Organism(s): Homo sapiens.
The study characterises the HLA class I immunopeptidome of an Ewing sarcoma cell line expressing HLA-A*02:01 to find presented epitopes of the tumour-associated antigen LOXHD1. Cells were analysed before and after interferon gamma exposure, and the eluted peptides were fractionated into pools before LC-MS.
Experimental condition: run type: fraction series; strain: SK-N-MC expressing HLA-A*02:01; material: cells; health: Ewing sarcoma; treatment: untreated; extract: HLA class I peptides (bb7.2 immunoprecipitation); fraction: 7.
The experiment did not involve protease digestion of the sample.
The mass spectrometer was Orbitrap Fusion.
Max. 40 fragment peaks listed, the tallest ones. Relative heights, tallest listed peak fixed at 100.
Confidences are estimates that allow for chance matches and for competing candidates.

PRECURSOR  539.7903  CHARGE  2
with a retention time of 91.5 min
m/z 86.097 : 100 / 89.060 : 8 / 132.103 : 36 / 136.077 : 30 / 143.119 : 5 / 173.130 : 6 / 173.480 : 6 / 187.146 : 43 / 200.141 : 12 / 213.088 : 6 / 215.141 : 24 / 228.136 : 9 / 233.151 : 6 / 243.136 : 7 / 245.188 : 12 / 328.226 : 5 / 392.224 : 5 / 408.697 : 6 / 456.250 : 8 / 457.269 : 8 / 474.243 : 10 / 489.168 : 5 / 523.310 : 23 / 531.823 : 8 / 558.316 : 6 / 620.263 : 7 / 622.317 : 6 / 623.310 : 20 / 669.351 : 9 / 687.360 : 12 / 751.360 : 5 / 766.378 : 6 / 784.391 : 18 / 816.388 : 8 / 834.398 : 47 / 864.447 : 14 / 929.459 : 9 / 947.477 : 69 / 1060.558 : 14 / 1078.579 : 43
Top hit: TLLETEM[Oxidation]LL - 0.99
Elemental formula: C47H83N9O17S; Measured neutral mass: 1077.566 Da
Peak annotations:
m/z 86.097 : 100 = immonium L/I / 89.060 : 8 = unassigned / 132.103 : 36 = y1 / 136.077 : 30 = unassigned / 143.119 : 5 = unassigned / 173.130 : 6 = unassigned / 173.480 : 6 = unassigned / 187.146 : 43 = a2 / 200.141 : 12 = unassigned / 213.088 : 6 = unassigned / 215.141 : 24 = b2 / 228.136 : 9 = unassigned / 233.151 : 6 = unassigned / 243.136 : 7 = internal LE / 245.188 : 12 = y2 / 328.226 : 5 = b3 / 392.224 : 5 = y3 / 408.697 : 6 = unassigned / 456.250 : 8 = unassigned / 457.269 : 8 = b4 / 474.243 : 10 = unassigned / 489.168 : 5 = unassigned / 523.310 : 23 = unassigned / 531.823 : 8 = unassigned / 558.316 : 6 = b5 / 620.263 : 7 = unassigned / 622.317 : 6 = y5 / 623.310 : 20 = unassigned / 669.351 : 9 = b6-H2O / 687.360 : 12 = b6 / 751.360 : 5 = y6 / 766.378 : 6 = unassigned / 784.391 : 18 = unassigned / 816.388 : 8 = b7-H2O / 834.398 : 47 = b7 / 864.447 : 14 = y7 / 929.459 : 9 = unassigned / 947.477 : 69 = b8 / 1060.558 : 14 = unassigned / 1078.579 : 43 = parent